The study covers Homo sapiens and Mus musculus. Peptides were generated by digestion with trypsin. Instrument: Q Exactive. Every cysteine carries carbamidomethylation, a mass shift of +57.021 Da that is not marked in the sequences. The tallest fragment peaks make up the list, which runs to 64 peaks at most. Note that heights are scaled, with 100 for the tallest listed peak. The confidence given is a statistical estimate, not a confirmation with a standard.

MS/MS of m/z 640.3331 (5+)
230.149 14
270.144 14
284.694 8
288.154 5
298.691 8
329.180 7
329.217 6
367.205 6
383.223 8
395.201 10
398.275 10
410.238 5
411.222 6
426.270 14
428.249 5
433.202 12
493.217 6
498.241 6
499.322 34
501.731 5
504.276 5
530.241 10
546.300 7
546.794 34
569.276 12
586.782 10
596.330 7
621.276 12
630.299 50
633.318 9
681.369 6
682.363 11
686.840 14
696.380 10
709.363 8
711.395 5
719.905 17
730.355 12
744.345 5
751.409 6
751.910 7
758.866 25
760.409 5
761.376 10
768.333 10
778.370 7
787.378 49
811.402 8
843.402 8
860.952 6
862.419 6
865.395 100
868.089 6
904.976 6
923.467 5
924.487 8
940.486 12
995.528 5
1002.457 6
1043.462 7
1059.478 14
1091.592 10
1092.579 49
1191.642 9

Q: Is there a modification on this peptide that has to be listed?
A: No.

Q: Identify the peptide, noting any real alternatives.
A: TKVGLPPLEKFNNWGGSLSLGHPFGATGCR
How sure: 99%

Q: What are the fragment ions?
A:
- b(2), 230.149
- internal SLS-H2O, 270.144
- internal SLS, 288.154
- b(6)++, 298.691
- b(3), 329.217
- internal SLGH, 395.201
- internal KVGL, 398.275
- y(8)++, 433.202
- y(4), 493.217
- b(5), 499.322
- y(9)++, 501.731
- y(10)++, 530.241
- y(11)++, 586.782
- y(6), 621.276
- y(12)++, 630.299
- y(13)++, 686.840
- b(13)-NH3++, 711.395
- b(13)++, 719.905
- y(14)++, 730.355
- y(15)++, 758.866
- y(16)-H2O++, 778.370
- y(16)++, 787.378
- b(16)-H2O++, 860.952
- y(8), 865.395
- y(24)+++, 868.089
- y(9), 1002.457
- y(10), 1059.478